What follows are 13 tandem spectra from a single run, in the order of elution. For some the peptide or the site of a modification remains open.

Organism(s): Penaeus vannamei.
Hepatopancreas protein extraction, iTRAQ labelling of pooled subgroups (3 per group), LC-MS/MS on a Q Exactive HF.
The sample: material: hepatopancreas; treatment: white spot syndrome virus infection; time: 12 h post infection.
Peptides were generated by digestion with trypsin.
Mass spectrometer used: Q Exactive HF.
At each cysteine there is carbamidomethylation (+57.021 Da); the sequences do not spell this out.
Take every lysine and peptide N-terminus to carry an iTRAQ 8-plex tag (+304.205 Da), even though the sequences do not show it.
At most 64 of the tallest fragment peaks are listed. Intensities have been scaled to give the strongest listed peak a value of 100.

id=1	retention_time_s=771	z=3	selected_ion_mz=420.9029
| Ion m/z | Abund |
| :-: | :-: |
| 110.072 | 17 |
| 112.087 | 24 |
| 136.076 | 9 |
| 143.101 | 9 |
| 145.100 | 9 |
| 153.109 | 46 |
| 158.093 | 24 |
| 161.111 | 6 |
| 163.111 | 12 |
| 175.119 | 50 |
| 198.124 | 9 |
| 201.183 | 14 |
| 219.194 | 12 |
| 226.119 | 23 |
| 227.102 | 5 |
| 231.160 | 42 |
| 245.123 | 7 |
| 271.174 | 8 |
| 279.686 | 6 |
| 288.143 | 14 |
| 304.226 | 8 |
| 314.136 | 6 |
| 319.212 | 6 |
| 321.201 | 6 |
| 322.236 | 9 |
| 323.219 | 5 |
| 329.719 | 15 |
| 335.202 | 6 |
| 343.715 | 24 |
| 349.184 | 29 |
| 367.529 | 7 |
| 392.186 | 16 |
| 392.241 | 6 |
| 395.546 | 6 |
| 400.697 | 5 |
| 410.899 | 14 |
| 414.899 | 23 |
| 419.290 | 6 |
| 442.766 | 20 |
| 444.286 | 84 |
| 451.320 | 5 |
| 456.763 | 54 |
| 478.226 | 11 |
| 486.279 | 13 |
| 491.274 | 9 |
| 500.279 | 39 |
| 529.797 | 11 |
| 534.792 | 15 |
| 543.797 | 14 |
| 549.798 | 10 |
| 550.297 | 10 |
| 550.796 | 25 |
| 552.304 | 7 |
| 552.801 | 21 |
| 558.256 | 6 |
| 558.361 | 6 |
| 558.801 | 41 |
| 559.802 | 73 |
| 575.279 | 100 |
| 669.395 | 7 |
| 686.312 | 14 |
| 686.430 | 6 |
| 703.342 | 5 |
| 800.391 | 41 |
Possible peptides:
1. RPQQ[Deamidated]SSPR (confidence 50%)
2. RPQNTGQR (confidence 10%)
3. RPQNTNAR (confidence 5%)
More than one sequence is compatible with the scan.
Peak identities (best match): y(1) 175.119 | y(5) 575.279 | y(5)^2 288.143 | y(6) 703.342 | y(7) 800.391 | y(7)^2 400.697 | b(1)^2 231.160 | b(2) 558.361 | b(2)^2 279.686 | b(3) 686.430 | b(3)^2 343.715 | b(7)^2 543.797 | y(1)-NH3 158.093 | y(5)-NH3 558.256 | y(6)-NH3 686.312 | y(7)-NH3^2 392.186 | b(2)-NH3^2 271.174 | b(3)-NH3 669.395 | b(3)-NH3^2 335.202 | b(7)-H2O^2 534.792 | p-H2O^3 414.899 | R-NH3 immonium 112.087

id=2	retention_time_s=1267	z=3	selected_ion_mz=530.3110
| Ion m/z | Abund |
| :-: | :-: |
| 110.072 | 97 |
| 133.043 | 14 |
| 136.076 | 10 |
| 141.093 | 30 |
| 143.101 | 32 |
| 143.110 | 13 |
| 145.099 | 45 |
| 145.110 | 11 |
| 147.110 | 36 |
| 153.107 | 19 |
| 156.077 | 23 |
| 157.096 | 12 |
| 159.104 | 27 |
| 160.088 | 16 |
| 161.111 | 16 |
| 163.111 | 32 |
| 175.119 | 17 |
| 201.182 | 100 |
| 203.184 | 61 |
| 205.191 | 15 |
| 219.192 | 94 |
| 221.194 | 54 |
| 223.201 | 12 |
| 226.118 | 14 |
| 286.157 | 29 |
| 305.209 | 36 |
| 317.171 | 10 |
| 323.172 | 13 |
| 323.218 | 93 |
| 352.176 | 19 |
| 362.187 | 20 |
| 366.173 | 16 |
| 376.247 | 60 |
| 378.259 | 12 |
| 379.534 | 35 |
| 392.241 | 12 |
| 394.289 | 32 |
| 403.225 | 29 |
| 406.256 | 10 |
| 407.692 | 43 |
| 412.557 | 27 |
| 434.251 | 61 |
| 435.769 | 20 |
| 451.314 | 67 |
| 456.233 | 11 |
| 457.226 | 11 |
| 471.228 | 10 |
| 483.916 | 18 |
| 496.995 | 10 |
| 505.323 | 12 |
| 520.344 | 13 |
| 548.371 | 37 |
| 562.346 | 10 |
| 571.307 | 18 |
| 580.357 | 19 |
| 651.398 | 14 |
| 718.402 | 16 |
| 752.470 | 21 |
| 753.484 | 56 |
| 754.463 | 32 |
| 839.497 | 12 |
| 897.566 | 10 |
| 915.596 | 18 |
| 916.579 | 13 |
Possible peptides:
1. APSSAPPQPK picked at isotope +1 (confidence 35%)
Peak identities: y(1) 451.314 | y(2) 548.371 | y(5)^2 435.769 | b(1) 376.247 | b(5) 718.402 | tag ion 305.209

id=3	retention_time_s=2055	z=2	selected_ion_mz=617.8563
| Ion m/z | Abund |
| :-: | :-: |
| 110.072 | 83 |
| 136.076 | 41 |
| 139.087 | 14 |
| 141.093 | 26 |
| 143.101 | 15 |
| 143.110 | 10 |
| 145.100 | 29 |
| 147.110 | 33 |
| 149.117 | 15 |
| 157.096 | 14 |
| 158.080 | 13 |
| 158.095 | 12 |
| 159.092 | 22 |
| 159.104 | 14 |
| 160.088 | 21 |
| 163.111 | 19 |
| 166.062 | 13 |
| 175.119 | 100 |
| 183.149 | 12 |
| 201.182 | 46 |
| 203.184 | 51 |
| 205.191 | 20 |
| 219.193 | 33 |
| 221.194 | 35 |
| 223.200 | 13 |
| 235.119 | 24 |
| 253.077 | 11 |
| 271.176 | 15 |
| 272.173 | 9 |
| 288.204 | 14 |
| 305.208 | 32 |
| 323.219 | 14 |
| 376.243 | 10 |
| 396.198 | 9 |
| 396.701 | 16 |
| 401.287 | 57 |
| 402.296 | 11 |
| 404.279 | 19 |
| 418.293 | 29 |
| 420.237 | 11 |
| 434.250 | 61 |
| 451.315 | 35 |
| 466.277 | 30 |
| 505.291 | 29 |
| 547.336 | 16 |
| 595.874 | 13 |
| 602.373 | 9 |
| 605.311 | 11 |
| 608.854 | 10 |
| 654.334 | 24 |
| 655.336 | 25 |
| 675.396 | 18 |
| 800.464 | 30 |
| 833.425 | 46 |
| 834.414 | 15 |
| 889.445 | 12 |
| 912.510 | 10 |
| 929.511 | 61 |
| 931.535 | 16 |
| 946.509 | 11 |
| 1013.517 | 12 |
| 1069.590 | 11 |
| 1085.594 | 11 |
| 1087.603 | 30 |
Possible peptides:
1. EGNLDIIR picked at isotope +1 (confidence 98%)
Modifications: only the fixed ones | Protein match: Sphingomyelin phosphodiesterase B (C7M84_008974, A0A3R7QMX9) | Order taken from the database: G2-N3, L4-D5
Peak identities: y(1) 175.119 | y(2) 288.204 | y(3) 401.287 | y(7) 800.464 | b(1) 434.250 | b(3) 605.311 | b(5) 833.425 | b(6) 946.509 | y(1)-NH3 158.095 | y(2)-NH3 271.176 | p-NH3^2 608.854

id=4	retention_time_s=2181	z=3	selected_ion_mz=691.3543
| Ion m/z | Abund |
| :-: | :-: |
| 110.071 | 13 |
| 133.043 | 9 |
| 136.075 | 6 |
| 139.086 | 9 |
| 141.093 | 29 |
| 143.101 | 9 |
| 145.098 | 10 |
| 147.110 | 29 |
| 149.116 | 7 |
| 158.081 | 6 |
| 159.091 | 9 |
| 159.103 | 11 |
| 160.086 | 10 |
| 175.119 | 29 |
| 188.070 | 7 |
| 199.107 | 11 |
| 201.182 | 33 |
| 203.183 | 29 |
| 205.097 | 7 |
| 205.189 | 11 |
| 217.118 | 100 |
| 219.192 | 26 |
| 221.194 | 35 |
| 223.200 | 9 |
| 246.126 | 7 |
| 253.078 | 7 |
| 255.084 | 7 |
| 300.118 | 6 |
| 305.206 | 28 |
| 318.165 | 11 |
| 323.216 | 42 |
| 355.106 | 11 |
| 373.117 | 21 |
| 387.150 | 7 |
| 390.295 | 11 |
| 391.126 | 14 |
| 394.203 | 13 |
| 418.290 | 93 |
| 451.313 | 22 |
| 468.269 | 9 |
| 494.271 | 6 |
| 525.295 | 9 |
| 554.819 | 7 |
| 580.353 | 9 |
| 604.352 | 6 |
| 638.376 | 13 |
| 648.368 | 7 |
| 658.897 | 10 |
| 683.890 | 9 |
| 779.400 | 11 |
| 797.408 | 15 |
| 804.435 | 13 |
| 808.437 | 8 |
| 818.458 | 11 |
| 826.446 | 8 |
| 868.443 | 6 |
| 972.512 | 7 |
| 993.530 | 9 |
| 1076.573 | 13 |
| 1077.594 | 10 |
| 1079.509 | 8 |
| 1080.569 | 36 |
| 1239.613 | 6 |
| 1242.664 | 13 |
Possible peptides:
1. YGITSFGSSAGCEK (confidence 90%)
Modifications: only the fixed ones | Termini: one end was not made by the enzyme | Order taken from the database: T4-S5, F6-S9, G11-C12
Peak identities: y(1) 451.313 | y(2) 580.353 | y(4) 797.408 | y(5) 868.443 | b(1) 468.269 | b(2) 525.295 | b(3) 638.376 | b(5) 826.446 | y(4)-H2O 779.400 | b(5)-H2O 808.437 | C(cam) immonium 133.043 | Y immonium 136.075

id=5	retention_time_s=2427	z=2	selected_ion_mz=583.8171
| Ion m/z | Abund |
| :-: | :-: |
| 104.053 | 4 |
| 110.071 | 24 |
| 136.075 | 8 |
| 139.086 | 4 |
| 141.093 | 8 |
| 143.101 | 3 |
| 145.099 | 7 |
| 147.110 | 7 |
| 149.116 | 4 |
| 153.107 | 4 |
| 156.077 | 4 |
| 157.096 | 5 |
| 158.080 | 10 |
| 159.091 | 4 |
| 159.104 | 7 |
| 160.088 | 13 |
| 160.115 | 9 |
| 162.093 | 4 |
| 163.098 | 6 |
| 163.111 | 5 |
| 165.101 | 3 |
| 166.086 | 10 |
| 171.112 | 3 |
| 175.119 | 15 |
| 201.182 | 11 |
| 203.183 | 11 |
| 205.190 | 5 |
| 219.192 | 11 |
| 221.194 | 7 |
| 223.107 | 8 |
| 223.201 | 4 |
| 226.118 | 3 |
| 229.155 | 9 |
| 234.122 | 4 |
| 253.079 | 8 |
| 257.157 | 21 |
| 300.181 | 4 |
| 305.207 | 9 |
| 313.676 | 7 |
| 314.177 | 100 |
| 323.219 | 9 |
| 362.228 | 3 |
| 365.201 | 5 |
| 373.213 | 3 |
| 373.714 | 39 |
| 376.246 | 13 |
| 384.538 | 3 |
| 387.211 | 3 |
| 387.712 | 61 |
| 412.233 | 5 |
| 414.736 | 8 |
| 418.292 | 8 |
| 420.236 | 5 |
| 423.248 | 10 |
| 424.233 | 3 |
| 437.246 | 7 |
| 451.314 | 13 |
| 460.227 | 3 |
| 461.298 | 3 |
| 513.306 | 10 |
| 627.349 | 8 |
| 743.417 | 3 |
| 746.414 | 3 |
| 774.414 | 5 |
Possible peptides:
1. AHNFVAGF (confidence 99%)
Modifications: only the fixed ones | Protein match: protein-tyrosine-phosphatase (C7M84_002575, A0A423TQH5) | Termini: one end was not made by the enzyme | Order taken from the database: none
Peak identities: y(1) 166.086 | y(2) 223.107 | b(1) 376.246 | b(2) 513.306 | b(3) 627.349 | b(4) 774.414 | b(4)^2 387.712 | b(5)^2 437.246 | H immonium 110.071

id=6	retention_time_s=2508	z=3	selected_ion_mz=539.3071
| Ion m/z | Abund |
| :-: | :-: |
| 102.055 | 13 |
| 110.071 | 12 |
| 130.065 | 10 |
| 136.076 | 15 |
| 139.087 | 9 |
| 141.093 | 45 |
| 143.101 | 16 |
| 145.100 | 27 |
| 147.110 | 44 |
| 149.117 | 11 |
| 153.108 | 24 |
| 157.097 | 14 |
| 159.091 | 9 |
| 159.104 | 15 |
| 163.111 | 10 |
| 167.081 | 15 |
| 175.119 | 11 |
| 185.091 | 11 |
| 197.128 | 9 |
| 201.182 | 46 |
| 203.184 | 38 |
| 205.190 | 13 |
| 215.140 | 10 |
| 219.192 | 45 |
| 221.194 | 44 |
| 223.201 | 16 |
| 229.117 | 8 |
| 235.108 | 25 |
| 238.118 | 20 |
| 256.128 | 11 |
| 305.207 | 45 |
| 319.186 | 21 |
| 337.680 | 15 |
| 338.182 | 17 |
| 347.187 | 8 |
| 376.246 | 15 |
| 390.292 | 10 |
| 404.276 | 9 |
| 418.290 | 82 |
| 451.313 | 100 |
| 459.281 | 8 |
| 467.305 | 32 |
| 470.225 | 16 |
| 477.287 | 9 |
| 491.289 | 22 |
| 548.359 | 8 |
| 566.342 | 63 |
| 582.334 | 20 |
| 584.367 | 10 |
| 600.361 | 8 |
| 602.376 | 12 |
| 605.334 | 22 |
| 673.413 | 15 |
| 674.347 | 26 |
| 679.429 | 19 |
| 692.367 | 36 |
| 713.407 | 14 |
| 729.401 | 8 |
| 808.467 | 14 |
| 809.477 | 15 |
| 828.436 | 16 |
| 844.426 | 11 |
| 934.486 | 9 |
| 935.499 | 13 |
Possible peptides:
1. WNSIELDK picked at isotope +3 (confidence 90%)
Modifications: only the fixed ones | Order taken from the database: none
Peak identities: y(1) 451.313 | y(2) 566.342 | y(3) 679.429 | y(4) 808.467 | b(1) 491.289 | b(2) 605.334 | b(3) 692.367 | b(5) 934.486 | b(3)-H2O 674.347 | E immonium 102.055 | W immonium 159.091 | y(4) M+1 809.477

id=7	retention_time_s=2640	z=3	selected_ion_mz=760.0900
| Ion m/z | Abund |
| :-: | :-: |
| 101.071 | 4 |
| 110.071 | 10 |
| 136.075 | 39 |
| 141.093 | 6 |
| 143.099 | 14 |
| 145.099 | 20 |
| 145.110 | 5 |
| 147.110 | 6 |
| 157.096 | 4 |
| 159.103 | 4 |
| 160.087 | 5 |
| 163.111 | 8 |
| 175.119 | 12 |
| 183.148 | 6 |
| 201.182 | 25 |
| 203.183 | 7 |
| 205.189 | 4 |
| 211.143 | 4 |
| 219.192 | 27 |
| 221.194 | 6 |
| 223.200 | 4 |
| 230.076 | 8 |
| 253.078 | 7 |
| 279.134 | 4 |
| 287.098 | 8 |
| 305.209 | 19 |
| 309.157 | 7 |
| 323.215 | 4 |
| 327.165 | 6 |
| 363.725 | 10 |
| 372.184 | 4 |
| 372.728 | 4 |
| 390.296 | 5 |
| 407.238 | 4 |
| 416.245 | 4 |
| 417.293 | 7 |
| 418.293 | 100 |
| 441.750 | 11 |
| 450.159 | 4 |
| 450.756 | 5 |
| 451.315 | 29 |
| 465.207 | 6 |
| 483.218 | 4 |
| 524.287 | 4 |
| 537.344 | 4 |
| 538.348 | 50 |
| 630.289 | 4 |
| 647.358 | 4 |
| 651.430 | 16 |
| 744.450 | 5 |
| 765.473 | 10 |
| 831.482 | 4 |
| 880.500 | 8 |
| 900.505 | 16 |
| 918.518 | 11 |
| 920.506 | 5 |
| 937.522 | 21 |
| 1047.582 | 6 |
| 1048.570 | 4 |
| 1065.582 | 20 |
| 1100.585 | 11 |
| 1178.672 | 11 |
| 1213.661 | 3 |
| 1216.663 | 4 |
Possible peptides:
1. LPTQSSFLYGN[Deamidated]NISK (confidence 90%)
2. LPTQSSFLYGNN[Deamidated]ISK (confidence 10%)
Too few site-determining ions to place the modification firmly.
Modifications: deamidation on N11 | Order taken from the database: P2-Q4
Peak identities (best match): y(1) 451.315 | y(2) 538.348 | y(3) 651.430 | y(4) 765.473 | y(5) 880.500 | y(6) 937.522 | y(7) 1100.585 | y(8) 1213.661 | b(1) 418.293 | b(4) 744.450 | b(5) 831.482 | b(6) 918.518 | b(7) 1065.582 | b(8) 1178.672 | b(6)-H2O 900.505 | b(7)-H2O 1047.582 | a(1) 390.296 | int(N[Deamidated]N) 230.076 | int(GN[Deamidated]N) 287.098 | int(PTQ-H2O) 309.157 | int(PTQ) 327.165 | int(YGN[Deamidated]N) 450.159 | Q immonium 101.071 | Y immonium 136.075 | tag ion 305.209

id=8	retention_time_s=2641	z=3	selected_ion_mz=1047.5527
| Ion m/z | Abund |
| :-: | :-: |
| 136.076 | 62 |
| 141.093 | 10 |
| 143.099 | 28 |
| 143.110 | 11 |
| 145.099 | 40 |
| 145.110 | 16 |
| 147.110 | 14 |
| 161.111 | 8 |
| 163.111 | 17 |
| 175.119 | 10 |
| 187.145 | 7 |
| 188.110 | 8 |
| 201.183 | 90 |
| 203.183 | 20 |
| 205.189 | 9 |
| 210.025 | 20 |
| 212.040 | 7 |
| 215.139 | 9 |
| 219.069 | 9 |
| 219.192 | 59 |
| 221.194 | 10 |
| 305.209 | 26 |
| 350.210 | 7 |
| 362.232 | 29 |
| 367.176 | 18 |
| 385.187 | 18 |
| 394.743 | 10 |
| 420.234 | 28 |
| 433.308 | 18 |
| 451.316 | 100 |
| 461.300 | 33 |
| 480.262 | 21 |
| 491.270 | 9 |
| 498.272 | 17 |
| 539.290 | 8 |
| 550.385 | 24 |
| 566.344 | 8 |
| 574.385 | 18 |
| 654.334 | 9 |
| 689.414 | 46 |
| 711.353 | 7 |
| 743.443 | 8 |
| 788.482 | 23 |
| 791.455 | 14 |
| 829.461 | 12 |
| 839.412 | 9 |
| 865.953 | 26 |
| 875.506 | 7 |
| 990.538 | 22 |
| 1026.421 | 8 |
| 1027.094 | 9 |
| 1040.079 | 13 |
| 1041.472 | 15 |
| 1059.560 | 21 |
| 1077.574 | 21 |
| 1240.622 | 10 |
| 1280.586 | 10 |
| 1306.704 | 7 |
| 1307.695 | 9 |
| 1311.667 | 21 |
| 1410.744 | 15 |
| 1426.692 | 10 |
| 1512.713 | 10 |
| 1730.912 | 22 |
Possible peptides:
1. GVLDVSN[Deamidated]SYAVPFDEDEKDK (confidence 99%)
Modifications: deamidation on N7 | Protein match: 26S proteasome non-ATPase regulatory subunit 7 (C7M84_022601, A0A423U670) | Order taken from the database: P12-K18
Peak identities: y(1) 451.316 | y(2) 566.344 | y(9) 1730.912 | y(9)^2 865.953 | b(1) 362.232 | b(2) 461.300 | b(3) 574.385 | b(4) 689.414 | b(5) 788.482 | b(6) 875.506 | b(7) 990.538 | b(8) 1077.574 | b(9) 1240.622 | b(10) 1311.667 | b(11) 1410.744 | b(8)-H2O 1059.560 | a(2) 433.308 | Y immonium 136.076 | tag ion 305.209

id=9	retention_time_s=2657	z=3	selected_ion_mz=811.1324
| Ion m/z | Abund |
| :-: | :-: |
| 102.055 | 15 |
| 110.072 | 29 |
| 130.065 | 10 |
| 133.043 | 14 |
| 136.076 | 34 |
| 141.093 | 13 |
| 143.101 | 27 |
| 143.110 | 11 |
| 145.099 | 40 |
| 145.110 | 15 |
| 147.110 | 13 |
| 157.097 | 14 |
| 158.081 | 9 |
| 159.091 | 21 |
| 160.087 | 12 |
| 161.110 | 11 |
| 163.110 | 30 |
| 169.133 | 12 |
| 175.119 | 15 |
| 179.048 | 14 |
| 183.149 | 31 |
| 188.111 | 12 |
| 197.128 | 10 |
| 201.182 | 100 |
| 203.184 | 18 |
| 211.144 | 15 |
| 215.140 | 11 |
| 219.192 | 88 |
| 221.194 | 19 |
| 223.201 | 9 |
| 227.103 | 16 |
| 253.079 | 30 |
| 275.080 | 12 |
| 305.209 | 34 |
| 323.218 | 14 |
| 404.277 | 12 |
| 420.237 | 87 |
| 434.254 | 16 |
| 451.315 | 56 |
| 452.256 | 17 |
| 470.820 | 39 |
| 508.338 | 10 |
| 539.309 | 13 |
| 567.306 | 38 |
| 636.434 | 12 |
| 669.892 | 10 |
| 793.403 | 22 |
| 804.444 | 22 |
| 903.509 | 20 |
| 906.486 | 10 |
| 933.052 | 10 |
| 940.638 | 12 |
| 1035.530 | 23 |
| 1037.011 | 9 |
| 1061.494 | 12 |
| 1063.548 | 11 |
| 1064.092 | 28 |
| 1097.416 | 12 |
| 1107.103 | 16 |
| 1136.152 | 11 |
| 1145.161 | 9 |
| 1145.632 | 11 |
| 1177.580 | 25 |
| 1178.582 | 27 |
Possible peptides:
1. DFPELELEVN[Deamidated]GKK (confidence 98%)
Modifications: deamidation on N10 | Protein match: H(+)-transporting two-sector ATPase (C7M84_024581, A0A3R7MHZ7) | Order taken from the database: P3-E4, L7-N10, G11-K12
Peak identities: y(1) 451.315 | y(3) 940.638 | y(3)^2 470.820 | y(11)^2 933.052 | b(1) 420.237 | b(2) 567.306 | b(4) 793.403 | b(5) 906.486 | b(6) 1035.530 | a(2) 539.309 | E immonium 102.055

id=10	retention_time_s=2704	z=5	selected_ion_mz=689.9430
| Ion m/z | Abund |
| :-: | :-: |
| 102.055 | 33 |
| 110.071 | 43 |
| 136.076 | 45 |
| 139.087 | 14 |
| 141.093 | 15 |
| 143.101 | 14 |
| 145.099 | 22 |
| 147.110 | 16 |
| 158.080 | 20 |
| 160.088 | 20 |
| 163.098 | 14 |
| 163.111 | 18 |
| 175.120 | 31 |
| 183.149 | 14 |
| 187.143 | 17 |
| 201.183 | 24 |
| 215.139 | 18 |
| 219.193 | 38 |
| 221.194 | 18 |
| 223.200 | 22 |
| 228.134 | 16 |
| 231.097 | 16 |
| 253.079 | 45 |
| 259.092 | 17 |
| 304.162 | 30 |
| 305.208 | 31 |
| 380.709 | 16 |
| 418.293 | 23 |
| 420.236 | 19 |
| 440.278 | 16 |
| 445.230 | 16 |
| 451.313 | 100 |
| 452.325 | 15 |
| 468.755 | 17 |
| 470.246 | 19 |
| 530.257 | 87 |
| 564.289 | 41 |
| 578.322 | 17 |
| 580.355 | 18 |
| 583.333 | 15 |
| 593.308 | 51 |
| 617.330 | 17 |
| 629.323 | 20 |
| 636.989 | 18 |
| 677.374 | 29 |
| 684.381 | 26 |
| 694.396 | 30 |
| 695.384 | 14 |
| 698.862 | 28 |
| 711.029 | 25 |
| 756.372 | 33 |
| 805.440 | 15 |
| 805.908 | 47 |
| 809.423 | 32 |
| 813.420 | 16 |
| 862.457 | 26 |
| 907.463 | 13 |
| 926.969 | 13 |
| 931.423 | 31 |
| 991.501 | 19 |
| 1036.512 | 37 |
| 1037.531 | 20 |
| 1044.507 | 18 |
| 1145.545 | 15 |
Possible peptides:
1. KSTDDHLENEMIFDSNFETLSHAR picked at isotope +1 (confidence 45%)
2. KSTDDHLEN[Deamidated]EMIFDSNFETLSHAR (confidence 10%)
Either deamidation, or the instrument picked a heavier isotope.
Peak identities (best match): y(1) 175.120 | y(4) 470.246 | y(5) 583.333 | y(6) 684.381 | y(7) 813.420 | y(19)^2 1145.545 | b(5)^2 578.322 | b(10)^3 593.308 | b(11)^3 636.989 | b(7)-H2O^2 694.396 | E immonium 102.055 | H immonium 110.071

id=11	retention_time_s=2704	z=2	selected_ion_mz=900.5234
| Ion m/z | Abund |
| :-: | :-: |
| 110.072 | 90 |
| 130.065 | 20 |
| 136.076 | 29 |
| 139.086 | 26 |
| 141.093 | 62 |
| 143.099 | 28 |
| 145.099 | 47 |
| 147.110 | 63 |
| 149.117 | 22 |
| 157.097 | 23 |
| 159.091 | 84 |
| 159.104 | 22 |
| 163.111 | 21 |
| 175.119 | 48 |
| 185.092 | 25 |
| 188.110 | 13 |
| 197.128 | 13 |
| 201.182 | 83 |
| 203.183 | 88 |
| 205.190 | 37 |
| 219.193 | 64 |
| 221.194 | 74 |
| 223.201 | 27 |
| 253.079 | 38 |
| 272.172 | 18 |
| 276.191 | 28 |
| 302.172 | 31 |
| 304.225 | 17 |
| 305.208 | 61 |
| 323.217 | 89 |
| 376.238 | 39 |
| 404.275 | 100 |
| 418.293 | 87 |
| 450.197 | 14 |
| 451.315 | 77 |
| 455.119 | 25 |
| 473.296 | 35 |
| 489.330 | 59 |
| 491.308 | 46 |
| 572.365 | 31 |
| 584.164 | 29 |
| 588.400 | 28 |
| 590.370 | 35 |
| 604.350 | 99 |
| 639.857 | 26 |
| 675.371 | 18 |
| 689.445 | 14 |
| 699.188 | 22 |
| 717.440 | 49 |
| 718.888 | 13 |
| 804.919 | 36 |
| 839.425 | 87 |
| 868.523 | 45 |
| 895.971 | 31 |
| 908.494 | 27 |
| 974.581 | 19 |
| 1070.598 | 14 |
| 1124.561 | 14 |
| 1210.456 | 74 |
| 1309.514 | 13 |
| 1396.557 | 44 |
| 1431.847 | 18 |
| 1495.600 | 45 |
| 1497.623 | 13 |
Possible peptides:
1. LAVTGLDLM[Oxidation]DK (confidence 75%)
Peak identities: y(1) 451.315 | b(1) 418.293 | b(2) 489.330 | b(3) 588.400 | b(4) 689.445 | b(7) 974.581 | p-CH4SO^2 868.523 | tag ion 305.208

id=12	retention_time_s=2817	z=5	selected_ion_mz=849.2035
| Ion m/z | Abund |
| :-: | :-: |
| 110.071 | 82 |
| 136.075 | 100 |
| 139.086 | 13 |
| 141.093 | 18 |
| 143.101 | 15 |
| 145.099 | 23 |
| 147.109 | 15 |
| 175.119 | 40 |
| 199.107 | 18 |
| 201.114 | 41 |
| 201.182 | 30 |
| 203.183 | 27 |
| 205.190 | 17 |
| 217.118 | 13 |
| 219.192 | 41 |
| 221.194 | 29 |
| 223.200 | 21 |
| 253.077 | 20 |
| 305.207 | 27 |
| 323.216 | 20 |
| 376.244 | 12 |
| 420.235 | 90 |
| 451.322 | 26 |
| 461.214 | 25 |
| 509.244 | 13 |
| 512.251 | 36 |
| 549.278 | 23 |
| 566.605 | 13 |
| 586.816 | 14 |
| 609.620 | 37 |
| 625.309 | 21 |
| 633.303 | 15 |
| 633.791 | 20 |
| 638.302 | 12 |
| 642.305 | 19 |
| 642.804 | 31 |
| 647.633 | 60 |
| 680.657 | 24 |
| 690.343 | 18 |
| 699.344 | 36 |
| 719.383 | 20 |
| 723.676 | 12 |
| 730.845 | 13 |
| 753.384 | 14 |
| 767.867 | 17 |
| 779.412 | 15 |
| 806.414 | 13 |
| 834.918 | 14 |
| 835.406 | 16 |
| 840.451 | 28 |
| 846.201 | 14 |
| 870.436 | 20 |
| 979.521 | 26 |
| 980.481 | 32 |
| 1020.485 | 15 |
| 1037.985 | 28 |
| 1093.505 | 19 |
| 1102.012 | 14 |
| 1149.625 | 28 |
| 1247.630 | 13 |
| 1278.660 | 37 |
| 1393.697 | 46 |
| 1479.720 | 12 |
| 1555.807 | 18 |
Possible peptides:
1. N[Deamidated]DRDDYVTIHYENVQDGYAYAFDKDTYWR (confidence 99%)
Modifications: deamidation on N1 | Protein match: Metalloendopeptidase (C7M84_020532, A0A3R7QAF3) | Order taken from the database: D2-D5, Y6-T8, G17-Y18, A21-D23, K24-D25, T26-W28
Peak identities: y(1) 175.119 | y(4) 625.309 | y(6)^2 586.816 | y(9)^2 753.384 | y(10)^2 834.918 | y(11)^2 870.436 | y(13)^2 980.481 | y(14)^2 1037.985 | y(15)^2 1102.012 | y(21)^2 1479.720 | b(1) 420.235 | b(5)^2 461.214 | b(8)^2 642.804 | b(9)^2 699.344 | b(10)^2 767.867 | b(10)^3 512.251 | b(11)^3 566.605 | b(12)^3 609.620 | b(13)^3 647.633 | b(14)^2 1020.485 | b(14)^3 680.657 | y(15)-NH3^2 1093.505 | b(8)-H2O^2 633.791 | b(9)-H2O^2 690.343 | H immonium 110.071 | Y immonium 136.075

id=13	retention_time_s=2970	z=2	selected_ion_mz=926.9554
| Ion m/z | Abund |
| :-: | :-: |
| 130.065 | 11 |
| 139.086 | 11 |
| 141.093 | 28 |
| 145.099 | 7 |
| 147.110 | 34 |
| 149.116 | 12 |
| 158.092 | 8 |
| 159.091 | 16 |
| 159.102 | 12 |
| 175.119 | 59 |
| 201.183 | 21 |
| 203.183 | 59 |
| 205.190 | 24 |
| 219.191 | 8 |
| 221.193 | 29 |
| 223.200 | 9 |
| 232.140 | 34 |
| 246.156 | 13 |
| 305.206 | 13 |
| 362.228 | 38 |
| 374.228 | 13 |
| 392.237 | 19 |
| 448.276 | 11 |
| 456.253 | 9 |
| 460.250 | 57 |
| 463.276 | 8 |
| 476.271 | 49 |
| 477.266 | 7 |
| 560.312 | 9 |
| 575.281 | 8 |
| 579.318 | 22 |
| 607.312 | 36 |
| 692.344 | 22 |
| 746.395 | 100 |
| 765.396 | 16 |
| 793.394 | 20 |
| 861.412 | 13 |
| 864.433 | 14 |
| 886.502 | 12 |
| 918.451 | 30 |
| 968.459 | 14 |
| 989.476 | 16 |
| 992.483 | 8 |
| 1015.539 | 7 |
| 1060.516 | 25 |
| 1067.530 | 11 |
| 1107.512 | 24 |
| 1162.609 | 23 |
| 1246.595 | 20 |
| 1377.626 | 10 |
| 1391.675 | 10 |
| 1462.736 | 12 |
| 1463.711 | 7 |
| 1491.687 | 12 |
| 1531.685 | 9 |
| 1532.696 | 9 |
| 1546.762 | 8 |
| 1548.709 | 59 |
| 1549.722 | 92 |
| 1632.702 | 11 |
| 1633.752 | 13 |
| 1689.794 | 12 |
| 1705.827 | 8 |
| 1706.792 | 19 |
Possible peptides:
1. GNMWAQDWSNIAR (confidence 99%)
Modifications: only the fixed ones | Protein match: Angiotensin-converting enzyme (C7M84_002895, A0A3R7PPB7) | Termini: one end was not made by the enzyme | Order taken from the database: S9-I11
Peak identities: y(1) 175.119 | y(2) 246.156 | y(5) 560.312 | y(6) 746.395 | y(7) 861.412 | y(8) 989.476 | y(9) 1060.516 | y(10) 1246.595 | y(11) 1377.626 | y(12) 1491.687 | b(1) 362.228 | b(2) 476.271 | b(3) 607.312 | b(4) 793.394 | b(5) 864.433 | b(6) 992.483 | b(7) 1107.512 | y(1)-NH3 158.092 | y(4)-NH3 456.253 | a(2) 448.276 | a(3) 579.318 | a(4) 765.396 | p-NH3^2 918.451 | W immonium 159.091